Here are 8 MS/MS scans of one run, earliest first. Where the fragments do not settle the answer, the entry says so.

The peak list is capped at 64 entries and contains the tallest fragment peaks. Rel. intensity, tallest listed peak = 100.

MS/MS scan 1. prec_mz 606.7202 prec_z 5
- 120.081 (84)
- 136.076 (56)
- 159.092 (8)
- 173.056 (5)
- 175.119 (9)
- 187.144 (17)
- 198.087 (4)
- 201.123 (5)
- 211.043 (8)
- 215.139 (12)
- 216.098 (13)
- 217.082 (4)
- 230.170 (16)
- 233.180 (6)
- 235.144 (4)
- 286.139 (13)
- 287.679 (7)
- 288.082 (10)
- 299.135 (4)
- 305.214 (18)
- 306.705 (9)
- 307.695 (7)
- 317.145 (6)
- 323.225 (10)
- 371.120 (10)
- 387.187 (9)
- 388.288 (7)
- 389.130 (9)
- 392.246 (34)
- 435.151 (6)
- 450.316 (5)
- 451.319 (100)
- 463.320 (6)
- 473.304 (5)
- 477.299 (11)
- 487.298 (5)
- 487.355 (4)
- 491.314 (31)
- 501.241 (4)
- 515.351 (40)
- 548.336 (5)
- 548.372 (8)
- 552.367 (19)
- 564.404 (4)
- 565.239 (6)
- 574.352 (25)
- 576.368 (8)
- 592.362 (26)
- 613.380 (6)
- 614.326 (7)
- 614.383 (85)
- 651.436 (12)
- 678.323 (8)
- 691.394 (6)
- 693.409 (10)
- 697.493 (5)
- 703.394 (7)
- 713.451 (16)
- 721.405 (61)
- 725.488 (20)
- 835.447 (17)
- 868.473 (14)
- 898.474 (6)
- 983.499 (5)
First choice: [TMTpro]-SVTEFN[Deamidated]GDTITNTMTLGDIVYK[TMTpro] isolated at M+1 85%
Calculated monoisotopic mass: 3027.5608 Da
Organism: Rattus norvegicus
Interpreted peaks: Imm-F at 120.081, Imm-Y at 136.076, int(N[Deamidated]G) at 173.056, int(TI-CO) at 187.144, int(TN-H2O) at 198.087, int(VT) at 201.123, int(TI) at 215.139, int(TN) at 216.098, int(DT) at 217.082, int(LGD) at 286.139, int(N[Deamidated]GD) at 288.082, int(TNT-H2O) at 299.135, cleaved tag at 305.214, y2++ at 307.695, int(TNT) at 317.145, int(GDTI) at 387.187, int(N[Deamidated]GDT) at 389.130, b1 at 392.246, int(FN[Deamidated]GD) at 435.151, y1 at 451.319, a2 at 463.320, b2-H2O at 473.304, b2 at 491.314, b3-H2O at 574.352, b3 at 592.362, y2 at 614.383, a4 at 693.409, b4-H2O at 703.394, y3 at 713.451, b4 at 721.405, b5 at 868.473, b6 at 983.499

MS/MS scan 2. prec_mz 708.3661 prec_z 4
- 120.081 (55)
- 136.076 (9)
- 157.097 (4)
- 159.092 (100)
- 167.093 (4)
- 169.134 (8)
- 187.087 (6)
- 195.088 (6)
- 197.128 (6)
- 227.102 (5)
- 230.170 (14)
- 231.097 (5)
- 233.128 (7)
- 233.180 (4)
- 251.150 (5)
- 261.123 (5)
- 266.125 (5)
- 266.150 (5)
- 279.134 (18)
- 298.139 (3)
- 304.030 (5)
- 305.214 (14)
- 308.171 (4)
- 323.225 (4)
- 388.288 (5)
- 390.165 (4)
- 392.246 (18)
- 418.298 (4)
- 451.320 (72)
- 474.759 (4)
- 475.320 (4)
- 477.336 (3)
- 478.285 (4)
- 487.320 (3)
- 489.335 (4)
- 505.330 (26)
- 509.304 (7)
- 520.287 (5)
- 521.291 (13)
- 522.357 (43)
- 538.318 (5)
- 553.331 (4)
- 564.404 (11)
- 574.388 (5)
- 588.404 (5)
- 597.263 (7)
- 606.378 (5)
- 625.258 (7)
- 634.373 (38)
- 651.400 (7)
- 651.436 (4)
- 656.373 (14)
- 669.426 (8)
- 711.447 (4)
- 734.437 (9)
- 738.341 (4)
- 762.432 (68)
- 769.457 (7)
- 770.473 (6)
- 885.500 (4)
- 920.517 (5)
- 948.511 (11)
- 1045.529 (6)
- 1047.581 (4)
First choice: [TMTpro]-SLEQWVTEEAGHLC[Carbamidomethyl]DTFAK[TMTpro] isolated at M+1 99%
Calculated monoisotopic mass: 2828.4300 Da
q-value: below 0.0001
Organism: Rattus norvegicus
Interpreted peaks: Imm-F at 120.081, Imm-W at 159.092, int(GH-CO) at 167.093, int(GH) at 195.088, int(TE) at 231.097, int(HL) at 251.150, int(AGH) at 266.125, cleaved tag at 305.214, int(GHL) at 308.171, b1 at 392.246, y1 at 451.320, a2 at 477.336, b2-H2O at 487.320, b2 at 505.330, y2 at 522.357, a3 at 606.378, b3 at 634.373, y3 at 669.426, a4 at 734.437, b4 at 762.432, y4 at 770.473, y5 at 885.500, a5 at 920.517, b5 at 948.511, y6 at 1045.529, b6 at 1047.581

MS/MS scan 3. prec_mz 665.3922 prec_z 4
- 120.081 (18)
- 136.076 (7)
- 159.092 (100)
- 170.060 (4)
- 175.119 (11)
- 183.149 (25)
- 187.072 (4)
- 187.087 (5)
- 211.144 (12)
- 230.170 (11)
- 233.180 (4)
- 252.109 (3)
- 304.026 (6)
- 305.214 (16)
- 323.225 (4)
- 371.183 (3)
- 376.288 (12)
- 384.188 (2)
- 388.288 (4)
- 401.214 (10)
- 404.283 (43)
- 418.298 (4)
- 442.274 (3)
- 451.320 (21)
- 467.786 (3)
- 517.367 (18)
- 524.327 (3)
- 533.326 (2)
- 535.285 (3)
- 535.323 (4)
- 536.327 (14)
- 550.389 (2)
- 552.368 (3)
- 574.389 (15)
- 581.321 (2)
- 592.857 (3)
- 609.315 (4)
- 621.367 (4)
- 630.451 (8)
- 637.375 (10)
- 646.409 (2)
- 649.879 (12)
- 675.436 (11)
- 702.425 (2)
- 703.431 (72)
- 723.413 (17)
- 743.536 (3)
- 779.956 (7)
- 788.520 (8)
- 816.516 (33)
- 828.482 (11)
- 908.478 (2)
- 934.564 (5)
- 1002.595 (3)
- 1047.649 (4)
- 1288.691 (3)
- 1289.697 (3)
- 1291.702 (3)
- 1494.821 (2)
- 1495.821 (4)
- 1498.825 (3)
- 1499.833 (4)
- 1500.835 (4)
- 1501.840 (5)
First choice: [TMTpro]-VLGELWPLFGGHLTK[TMTpro]PER isolated at M+1 99%
Calculated monoisotopic mass: 2656.5350 Da
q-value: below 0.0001
Organism: Rattus norvegicus
Interpreted peaks: Imm-F at 120.081, Imm-W at 159.092, y1 at 175.119, int(PL-CO) at 183.149, int(GE) at 187.072, int(PL) at 211.144, int(GGH) at 252.109, cleaved tag at 305.214, a1 at 376.288, y3-NH3 at 384.188, y3 at 401.214, b1 at 404.283, y5++ at 467.786, b2 at 517.367, y6++ at 524.327, b3 at 574.389, y7++ at 592.857, int(PLFGGH) at 609.315, y8++ at 621.367, y9++ at 649.879, a4 at 675.436, b4 at 703.431, y10++ at 723.413, y11++ at 779.956, a5 at 788.520, b5 at 816.516, y12++ at 828.482, y5 at 934.564, b6 at 1002.595, y6 at 1047.649

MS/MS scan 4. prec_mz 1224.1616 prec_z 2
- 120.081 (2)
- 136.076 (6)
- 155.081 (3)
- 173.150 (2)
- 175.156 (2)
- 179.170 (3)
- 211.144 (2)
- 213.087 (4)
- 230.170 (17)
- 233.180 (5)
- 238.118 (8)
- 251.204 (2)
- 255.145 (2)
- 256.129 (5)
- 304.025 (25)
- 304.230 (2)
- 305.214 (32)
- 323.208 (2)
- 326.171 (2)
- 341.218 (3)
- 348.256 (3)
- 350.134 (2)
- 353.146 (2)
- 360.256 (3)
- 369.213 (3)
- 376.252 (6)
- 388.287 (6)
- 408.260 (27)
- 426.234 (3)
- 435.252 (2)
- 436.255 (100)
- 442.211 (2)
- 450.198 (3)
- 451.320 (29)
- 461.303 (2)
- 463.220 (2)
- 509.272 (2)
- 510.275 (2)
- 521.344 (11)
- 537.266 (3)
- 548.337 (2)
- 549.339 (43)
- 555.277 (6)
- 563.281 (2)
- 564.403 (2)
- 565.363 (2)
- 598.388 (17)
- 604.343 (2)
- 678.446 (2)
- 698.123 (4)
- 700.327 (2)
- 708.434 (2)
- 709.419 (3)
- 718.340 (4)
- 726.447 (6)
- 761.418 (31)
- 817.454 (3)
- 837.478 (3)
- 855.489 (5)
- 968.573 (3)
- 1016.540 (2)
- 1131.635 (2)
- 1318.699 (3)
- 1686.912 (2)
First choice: [TMTpro]-MLPDPGTLGEYIEQFK[TMTpro] isolated at M+1 99%
Calculated monoisotopic mass: 2445.3111 Da
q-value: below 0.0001
Interpreted peaks: Imm-F at 120.081, Imm-Y at 136.076, int(PG) at 155.081, int(LP) at 211.144, int(PD) at 213.087, int(PGT-H2O) at 238.118, int(PGT) at 256.129, cleaved tag at 305.214, int(LPD) at 326.171, int(GEY) at 350.134, int(PGTL) at 369.213, a1 at 408.260, int(PGTLG) at 426.234, b1 at 436.255, y1 at 451.320, int(LGEY) at 463.220, a2 at 521.344, b2 at 549.339, int(PGTLGE) at 555.277, y2 at 598.388, y3-H2O at 708.434, y3-NH3 at 709.419, y3 at 726.447, b4 at 761.418, y4-H2O at 837.478, y4 at 855.489, y5 at 968.573, b7 at 1016.540, y6 at 1131.635

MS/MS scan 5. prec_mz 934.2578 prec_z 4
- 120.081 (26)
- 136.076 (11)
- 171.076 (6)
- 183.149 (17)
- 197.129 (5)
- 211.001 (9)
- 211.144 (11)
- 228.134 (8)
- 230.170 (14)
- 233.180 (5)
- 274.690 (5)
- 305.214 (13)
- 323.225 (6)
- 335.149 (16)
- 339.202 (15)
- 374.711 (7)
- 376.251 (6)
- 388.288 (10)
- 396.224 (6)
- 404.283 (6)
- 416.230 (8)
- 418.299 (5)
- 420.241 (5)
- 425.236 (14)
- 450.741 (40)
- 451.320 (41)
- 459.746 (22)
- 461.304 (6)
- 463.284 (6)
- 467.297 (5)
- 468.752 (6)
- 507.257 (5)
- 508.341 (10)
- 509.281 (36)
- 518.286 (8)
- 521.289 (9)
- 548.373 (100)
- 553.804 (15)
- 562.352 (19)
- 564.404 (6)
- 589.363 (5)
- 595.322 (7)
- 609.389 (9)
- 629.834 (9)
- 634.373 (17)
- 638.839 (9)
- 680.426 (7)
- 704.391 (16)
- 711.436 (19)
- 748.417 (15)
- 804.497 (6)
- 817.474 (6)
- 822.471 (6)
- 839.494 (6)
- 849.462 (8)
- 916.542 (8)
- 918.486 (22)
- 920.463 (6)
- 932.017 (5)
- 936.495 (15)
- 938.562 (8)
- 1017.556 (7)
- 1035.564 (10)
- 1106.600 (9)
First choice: [TMTpro]-DTLNTSVATSIAGFFAEPIQGVN[Deamidated]GVVQYPK[TMTpro] isolated at M+1 80%
Interpreted peaks: Imm-F at 120.081, Imm-Y at 136.076, int(PI-CO) at 183.149, int(PI) at 211.144, int(LN) at 228.134, y2++ at 274.690, cleaved tag at 305.214, int(PIQ) at 339.202, int(PIQG) at 396.224, b1 at 420.241, y1 at 451.320, b2 at 521.289, y2 at 548.373, b3 at 634.373, y3 at 711.436, b4 at 748.417, y4-NH3 at 822.471, y4 at 839.494, b5 at 849.462, b6-H2O at 918.486, b6 at 936.495, y5 at 938.562, b7-H2O at 1017.556, b7 at 1035.564, b8 at 1106.600

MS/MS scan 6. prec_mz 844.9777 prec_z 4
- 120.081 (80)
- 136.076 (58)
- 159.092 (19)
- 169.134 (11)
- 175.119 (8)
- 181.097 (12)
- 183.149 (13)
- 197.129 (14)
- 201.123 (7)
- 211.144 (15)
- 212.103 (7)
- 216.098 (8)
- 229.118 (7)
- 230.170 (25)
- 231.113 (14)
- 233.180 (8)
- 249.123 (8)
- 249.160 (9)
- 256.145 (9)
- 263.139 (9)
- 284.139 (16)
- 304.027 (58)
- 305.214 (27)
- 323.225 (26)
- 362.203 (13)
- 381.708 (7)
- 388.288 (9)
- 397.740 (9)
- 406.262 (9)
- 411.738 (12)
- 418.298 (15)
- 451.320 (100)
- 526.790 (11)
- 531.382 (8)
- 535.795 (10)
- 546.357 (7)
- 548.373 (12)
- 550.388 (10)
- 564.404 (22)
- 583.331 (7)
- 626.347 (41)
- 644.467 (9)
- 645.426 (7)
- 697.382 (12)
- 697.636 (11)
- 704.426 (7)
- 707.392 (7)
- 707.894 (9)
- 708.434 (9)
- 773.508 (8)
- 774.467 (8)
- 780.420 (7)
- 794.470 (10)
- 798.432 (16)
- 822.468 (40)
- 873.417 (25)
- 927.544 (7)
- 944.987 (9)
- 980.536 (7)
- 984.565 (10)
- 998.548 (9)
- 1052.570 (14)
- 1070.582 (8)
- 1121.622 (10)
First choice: [TMTpro]-TYGPVFTLYLGSQPTVILHGYEAIK[TMTpro] isolated at M+1 90%
Calculated monoisotopic mass: 3374.8775 Da
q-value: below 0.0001
Interpreted peaks: Imm-F at 120.081, Imm-Y at 136.076, cleaved tag at 305.214, b1 at 406.262, y1 at 451.320, y2 at 564.404, b3 at 626.347, y11++ at 774.467, a5 at 794.470, b5 at 822.468, y5 at 927.544, y6 at 984.565, b7-H2O at 1052.570, b7 at 1070.582, y7 at 1121.622

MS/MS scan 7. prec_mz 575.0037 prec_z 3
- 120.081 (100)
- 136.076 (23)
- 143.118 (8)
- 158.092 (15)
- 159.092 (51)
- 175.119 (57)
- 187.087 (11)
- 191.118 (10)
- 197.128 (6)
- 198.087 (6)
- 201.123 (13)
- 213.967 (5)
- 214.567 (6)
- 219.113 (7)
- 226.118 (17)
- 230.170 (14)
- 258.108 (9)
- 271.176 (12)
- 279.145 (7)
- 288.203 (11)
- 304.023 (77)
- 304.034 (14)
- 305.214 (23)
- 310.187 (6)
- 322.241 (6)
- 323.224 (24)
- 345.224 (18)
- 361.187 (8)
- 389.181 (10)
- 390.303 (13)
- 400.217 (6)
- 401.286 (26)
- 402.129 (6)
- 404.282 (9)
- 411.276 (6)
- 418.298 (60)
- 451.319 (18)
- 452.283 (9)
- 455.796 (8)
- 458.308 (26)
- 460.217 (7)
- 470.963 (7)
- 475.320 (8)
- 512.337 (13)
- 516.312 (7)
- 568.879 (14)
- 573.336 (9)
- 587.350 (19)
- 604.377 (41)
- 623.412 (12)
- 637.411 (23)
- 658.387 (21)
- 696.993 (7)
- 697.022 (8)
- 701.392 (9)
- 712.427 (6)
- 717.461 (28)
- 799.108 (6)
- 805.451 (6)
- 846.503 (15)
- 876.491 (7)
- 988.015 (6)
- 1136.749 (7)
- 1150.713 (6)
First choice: [TMTpro]-IWLEAFAADLLR isolated at M+1 99%
Calculated monoisotopic mass: 1720.9837 Da
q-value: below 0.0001
Interpreted peaks: Imm-F at 120.081, y1-NH3 at 158.092, Imm-W at 159.092, y1 at 175.119, int(AF-CO) at 191.118, int(AF) at 219.113, int(AAD) at 258.108, y2-NH3 at 271.176, y2 at 288.203, cleaved tag at 305.214, int(AFAA) at 361.187, a1 at 390.303, y3 at 401.286, b1 at 418.298, y4 at 516.312, y5 at 587.350, b2 at 604.377, y6 at 658.387, b3 at 717.461, y7 at 805.451, b4 at 846.503, y8 at 876.491

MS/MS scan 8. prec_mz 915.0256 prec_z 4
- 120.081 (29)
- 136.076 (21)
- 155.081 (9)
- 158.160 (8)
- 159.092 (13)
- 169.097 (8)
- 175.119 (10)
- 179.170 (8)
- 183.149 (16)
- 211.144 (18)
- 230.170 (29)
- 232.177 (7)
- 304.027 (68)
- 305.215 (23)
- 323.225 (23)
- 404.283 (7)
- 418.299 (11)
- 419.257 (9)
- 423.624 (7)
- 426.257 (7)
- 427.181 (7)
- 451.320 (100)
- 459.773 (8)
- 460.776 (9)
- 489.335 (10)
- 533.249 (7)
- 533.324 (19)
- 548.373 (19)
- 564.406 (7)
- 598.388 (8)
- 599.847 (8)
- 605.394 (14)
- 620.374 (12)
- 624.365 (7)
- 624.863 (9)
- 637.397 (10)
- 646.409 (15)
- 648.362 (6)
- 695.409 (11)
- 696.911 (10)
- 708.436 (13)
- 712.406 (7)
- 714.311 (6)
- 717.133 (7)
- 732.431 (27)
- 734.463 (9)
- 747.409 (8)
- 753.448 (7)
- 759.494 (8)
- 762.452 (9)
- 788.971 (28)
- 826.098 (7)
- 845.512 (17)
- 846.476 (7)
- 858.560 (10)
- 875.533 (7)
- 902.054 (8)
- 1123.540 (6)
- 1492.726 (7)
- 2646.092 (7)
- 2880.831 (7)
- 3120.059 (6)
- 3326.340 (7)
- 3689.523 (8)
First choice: [TMTpro]-K[TMTpro]EPLGVC[Carbamidomethyl]AIIIPWNYPLMMLAWK[TMTpro] isolated at M+1 90%
Calculated monoisotopic mass: 3655.0678 Da
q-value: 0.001
Organism: Rattus norvegicus
Interpreted peaks: Imm-Y at 136.076, Imm-W at 159.092, cleaved tag at 305.215, y1 at 451.320, y2-NH3 at 620.374, y2 at 637.397, b7++ at 696.911, y3 at 708.436, b8++ at 732.431, b9++ at 788.971, b10++ at 845.512, b11++ at 902.054

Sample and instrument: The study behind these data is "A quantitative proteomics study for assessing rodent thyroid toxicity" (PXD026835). Sample source (organism): Rattus norvegicus. Experimental condition: strain: Wistar (RjHan:WI), male; material: liver; fraction: 1. Proteolysis: trypsin. Spectra were acquired by HCD fragmentation; the instrument was Q Exactive HF.